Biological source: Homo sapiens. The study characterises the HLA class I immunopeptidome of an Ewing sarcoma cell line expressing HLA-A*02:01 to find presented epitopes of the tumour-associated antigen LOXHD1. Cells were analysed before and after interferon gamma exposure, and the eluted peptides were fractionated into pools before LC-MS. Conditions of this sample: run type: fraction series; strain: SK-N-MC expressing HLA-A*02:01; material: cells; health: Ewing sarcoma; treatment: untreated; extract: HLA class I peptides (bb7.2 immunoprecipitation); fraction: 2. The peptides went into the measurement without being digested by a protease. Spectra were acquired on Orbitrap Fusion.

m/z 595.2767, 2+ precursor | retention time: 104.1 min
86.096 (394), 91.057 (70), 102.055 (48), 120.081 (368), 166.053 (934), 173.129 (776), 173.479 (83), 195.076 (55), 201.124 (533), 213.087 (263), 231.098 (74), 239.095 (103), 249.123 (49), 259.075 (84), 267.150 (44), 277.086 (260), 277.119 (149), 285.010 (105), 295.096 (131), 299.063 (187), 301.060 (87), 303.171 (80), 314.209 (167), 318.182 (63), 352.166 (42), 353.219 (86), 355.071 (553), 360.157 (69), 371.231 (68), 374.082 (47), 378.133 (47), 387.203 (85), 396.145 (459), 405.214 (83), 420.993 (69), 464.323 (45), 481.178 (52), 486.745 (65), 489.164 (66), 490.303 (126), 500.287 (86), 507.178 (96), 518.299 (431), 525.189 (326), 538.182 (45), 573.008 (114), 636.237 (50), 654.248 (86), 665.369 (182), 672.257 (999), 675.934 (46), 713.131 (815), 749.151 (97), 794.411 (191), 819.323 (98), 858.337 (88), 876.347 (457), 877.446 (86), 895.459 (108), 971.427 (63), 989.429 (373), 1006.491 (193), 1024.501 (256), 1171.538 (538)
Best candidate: SLIGFFETEM[Oxidation], probability 0.99
Mods: oxidation on M10; Calculated monoisotopic mass: 1188.5373 Da; Precursor mass error: +1.3 ppm; Intensity explained: 69%; Bonds covered: 8 of 9; From protein: Isoleucine--tRNA ligase, cytoplasmic (IARS1, P41252); Observed mass: 1188.539 Da; Residues the ladder does not order: S1-L2
Identified fragments: 166.05 = y(1) | 295.10 = y(2) | 396.15 = y(3) | 525.19 = y(4) | 672.26 = y(5) | 819.32 = y(6) | 876.35 = y(7) | 989.43 = y(8) | 201.12 = b(2) | 314.21 = b(3) | 371.23 = b(4) | 518.30 = b(5) | 665.37 = b(6) | 794.41 = b(7) | 895.46 = b(8) | 1024.50 = b(9) | 231.10 = y(2)-64 | 277.09 = y(2)-18 | 378.13 = y(3)-18 | 507.18 = y(4)-18 | 654.25 = y(5)-18 | 858.34 = y(7)-18 | 971.43 = y(8)-18 | 353.22 = b(4)-18 | 500.29 = b(5)-18 | 877.45 = b(8)-18 | 1006.49 = b(9)-18 | 173.13 = a(2) | 490.30 = a(5) | 249.12 = int. FE-28 | 277.12 = int. FE | 318.18 = int. IGF | 352.17 = int. GFF | 86.10 = imm L/I | 102.06 = imm E | 120.08 = imm F